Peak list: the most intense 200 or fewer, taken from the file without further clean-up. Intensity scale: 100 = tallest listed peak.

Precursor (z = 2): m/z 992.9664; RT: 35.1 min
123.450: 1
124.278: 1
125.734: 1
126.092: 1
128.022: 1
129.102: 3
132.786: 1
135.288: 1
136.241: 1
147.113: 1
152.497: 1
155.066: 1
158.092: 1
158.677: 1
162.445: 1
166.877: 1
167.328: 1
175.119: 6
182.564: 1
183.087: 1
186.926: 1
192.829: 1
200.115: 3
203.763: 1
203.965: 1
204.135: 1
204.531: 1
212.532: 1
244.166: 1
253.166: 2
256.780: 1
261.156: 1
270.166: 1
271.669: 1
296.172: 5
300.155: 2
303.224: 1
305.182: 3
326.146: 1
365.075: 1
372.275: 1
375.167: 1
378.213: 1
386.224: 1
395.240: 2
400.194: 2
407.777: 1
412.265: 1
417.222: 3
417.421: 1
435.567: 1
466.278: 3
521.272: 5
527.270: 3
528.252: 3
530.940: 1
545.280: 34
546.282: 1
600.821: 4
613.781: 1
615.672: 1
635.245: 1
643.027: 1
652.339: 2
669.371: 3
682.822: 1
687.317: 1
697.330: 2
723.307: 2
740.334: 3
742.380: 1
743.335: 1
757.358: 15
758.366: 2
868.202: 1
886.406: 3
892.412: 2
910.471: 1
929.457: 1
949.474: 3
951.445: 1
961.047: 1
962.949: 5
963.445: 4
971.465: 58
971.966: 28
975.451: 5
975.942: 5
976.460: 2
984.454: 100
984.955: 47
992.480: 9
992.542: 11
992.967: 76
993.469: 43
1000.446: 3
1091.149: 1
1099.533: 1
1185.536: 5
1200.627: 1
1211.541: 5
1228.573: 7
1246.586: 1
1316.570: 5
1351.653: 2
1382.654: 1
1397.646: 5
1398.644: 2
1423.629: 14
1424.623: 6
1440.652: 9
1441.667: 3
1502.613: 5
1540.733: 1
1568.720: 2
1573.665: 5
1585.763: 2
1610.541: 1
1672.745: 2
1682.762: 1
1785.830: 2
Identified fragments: 158.092: y1-17; 175.119: y1; 200.115: b1; 296.172: b2-17; 395.240: b3-17; 400.194: y4-17; 412.265: b3; 417.222: y4; 466.278: b4-17; 528.252: y5-17; 545.280: y5; 546.282: y5 isotope; 652.339: b6-17; 669.371: b6; 723.307: y13^2+; 740.334: y7-17; 757.358: y7; 758.366: y7 isotope; 886.406: y8; 984.454: p-17^2+; 984.955: p-17^2+ isotope; 992.967: p^2+; 993.469: p^2+ isotope; 1000.446: y9; 1099.533: b10; 1185.536: y11; 1211.541: b11-17; 1228.573: b11; 1316.570: y12; 1423.629: b13-17; 1424.623: b13-17 isotope; 1440.652: b13; 1441.667: b13 isotope; 1502.613: y14; 1568.720: b14; 1573.665: y15; 1672.745: y16; 1682.762: b16; 1785.830: y17
Best candidate: (+43.01)-RLVAGEMGQNEPDQGGQR
Probability: 99%
Runners-up: none found
Chemical formula: C78H129N29O30S
Calculated mass: 1983.9181 Da
Precursor mass error: +0.1 ppm
Backbone bonds with an ion: 14 of 17
Taxon: Homo sapiens
Precursor neutral mass: 1983.918 Da
Residues the ladder does not order: G8-Q9, P12-D13

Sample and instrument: The origin of the sample is Homo sapiens. The sample: clinical group: histologically normal; time: adult; material: CD4+ T cells; extract: basic reversed-phase peptide fractionation; method: basic reversed-phase fractionation, LTQ Orbitrap Elite; fraction: 23. Ions fragmented via HCD.